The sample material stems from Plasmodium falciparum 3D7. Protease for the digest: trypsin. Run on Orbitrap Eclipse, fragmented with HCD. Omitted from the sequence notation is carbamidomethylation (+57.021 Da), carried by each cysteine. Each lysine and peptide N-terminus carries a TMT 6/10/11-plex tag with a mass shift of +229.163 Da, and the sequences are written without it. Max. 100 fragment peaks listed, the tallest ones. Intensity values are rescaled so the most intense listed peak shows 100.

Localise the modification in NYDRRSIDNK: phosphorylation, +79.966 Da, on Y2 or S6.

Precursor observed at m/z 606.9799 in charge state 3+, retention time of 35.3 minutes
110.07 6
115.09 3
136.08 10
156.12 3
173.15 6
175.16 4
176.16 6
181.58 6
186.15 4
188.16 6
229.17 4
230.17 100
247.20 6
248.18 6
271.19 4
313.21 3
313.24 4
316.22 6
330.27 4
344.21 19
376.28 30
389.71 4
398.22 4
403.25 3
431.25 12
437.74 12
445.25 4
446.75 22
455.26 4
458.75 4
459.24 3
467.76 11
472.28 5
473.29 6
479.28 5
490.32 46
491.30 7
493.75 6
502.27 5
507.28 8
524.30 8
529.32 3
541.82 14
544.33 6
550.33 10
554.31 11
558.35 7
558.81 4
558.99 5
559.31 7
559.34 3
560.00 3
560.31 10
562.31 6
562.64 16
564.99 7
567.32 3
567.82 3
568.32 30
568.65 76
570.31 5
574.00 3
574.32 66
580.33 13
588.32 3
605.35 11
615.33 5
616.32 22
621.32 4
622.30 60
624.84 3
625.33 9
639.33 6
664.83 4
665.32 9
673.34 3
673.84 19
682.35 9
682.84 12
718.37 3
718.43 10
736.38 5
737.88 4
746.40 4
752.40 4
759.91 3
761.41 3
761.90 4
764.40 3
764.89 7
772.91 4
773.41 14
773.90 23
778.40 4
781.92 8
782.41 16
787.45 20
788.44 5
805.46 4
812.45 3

On the basis of b5^2 at 467.76, b2 at 507.28 and b3 at 622.30, the site that fits is S6, not Y2. The site is S6, and the peptide is written NYDRRS[Phospho]IDNK.

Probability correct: 99%
Annotation: [(136.08, "immonium Y"), (230.17, "intact tag"), (316.22, "a1"), (344.21, "b1"), (376.28, "y1"), (389.71, "b4^2"), (458.75, "b5-H2O^2"), (459.24, "b5-NH3^2"), (467.76, "b5^2"), (472.28, "y6-H3PO4^2"), (473.29, "y2-NH3"), (479.28, "a2"), (490.32, "y2"), (502.27, "b6-H3PO4^2"), (507.28, "b2"), (550.33, "y7-H3PO4^2"), (558.81, "b7-H3PO4^2"), (574.32, "parent-H3PO4^3"), (588.32, "y3-NH3"), (605.35, "y3"), (616.32, "b8-H3PO4^2"), (622.30, "b3"), (673.34, "b9-H3PO4^2"), (718.43, "y4"), (778.40, "b4"), (787.45, "y5-H3PO4")]